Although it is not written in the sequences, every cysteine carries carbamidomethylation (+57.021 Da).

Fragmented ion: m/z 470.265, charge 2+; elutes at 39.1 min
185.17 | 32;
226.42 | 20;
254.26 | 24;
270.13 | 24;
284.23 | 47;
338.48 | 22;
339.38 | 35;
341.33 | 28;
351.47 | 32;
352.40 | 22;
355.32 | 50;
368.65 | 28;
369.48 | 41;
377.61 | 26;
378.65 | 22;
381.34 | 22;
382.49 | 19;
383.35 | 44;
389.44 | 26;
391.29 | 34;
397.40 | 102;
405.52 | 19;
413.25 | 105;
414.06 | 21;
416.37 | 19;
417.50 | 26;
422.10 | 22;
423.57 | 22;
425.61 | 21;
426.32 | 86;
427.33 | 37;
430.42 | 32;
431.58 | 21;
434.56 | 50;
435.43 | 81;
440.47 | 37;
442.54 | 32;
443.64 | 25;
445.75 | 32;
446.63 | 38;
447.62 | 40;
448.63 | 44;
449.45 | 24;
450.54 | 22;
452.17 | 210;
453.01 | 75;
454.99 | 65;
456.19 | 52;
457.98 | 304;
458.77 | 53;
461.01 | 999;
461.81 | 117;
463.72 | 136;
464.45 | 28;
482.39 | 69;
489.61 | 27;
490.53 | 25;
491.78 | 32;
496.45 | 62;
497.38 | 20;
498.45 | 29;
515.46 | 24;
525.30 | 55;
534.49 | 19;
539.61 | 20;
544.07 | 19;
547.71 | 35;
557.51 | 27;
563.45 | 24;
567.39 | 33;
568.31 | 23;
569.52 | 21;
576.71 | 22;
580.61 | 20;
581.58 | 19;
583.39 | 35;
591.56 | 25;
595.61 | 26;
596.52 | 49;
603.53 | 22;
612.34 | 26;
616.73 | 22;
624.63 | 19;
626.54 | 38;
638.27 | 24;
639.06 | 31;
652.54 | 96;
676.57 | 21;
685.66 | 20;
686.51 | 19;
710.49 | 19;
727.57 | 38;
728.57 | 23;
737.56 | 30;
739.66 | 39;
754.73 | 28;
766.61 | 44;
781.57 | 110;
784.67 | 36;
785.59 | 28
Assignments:
- y2, 254.26
- y3, 383.35
- precursor-H2O^2, 461.01
- y4, 482.39
- y6, 652.54
- y7, 781.57
Candidate sequences:
1. ASEGIVEVK(+8.01), 0.99
Calculated mass: 938.5164 Da; Share of listed intensity explained: 26%; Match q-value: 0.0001

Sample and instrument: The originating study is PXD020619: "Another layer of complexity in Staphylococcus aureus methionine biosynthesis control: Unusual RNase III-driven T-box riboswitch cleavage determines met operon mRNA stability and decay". Origin (species): Staphylococcus aureus subsp. aureus str. Newman. Digestion enzyme: trypsin. How were the ions fragmented? By CID. Low-resolution MS/MS; allow 0.5 m/z on fragment masses.